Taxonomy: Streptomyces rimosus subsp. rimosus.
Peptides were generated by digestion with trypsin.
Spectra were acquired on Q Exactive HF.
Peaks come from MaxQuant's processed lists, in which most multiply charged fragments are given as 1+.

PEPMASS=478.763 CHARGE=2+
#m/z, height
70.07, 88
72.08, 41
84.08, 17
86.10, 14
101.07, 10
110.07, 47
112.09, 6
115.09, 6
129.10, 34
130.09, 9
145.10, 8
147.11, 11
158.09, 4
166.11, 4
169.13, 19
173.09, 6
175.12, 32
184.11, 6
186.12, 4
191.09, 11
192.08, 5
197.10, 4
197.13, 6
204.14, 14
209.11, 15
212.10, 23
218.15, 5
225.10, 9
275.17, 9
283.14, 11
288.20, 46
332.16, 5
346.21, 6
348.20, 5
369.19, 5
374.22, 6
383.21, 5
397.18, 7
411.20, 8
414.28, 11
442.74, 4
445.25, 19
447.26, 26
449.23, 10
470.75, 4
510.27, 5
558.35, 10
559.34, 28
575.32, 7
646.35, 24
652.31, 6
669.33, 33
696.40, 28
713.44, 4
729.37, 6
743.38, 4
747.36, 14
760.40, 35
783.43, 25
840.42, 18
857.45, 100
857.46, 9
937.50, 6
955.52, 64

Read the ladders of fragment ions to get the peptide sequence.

In neutral form, the 2+ precursor at m/z 478.763 has a mass of 955.511 Da.

We read the y series from the C-terminus, starting from water plus a proton (19.018):
y1 147.11: +128.09 = K
y2 204.14: +57.03 = G
y3 275.17: +71.03 = A
y4 346.21: +71.04 = A
y6 575.32: +229.11 = a gap that fits Q + T (order open)
y7 646.35: +71.03 = A
y8 760.40: +114.05 = N
y9 857.45: +97.05 = P
From: last y ion; to: whole peptide (MH+); difference: 99.07 = V

b-ion ladder, read starting at the N-terminus, from a single proton (1.007):
b2 197.13: +196.12 = a gap that fits P + V (order open)
b? 510.27: +313.14 = a stretch of undetermined residues

Across the two ladders, b 510.27 to the complement of y 575.32: 128.06 = Q
Across the two ladders, b 510.27 to the complement of y 346.21: 101.05 = T

Matched peptide: VPNAQTAAGK. Calculated mass: 955.509 Da.

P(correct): 99%
Fragment matches: 70.07 Imm-P | 72.08 Imm-V | 84.08 Imm-K-NH3 | 101.07 Imm-Q | 129.10 y(1)-H2O | 130.09 y(1)-NH3 | 147.11 y(1) | 169.13 a(2) | 186.12 y(2)-H2O | 197.13 b(2) | 204.14 y(2) | 275.17 y(3) | 283.14 int. PNA | 346.21 y(4) | 411.20 int. PNAQ | 510.27 b(5) | 575.32 y(6) | 646.35 y(7) | 743.38 y(8)-NH3 | 760.40 y(8) | 840.42 y(9)-NH3 | 857.45 y(9)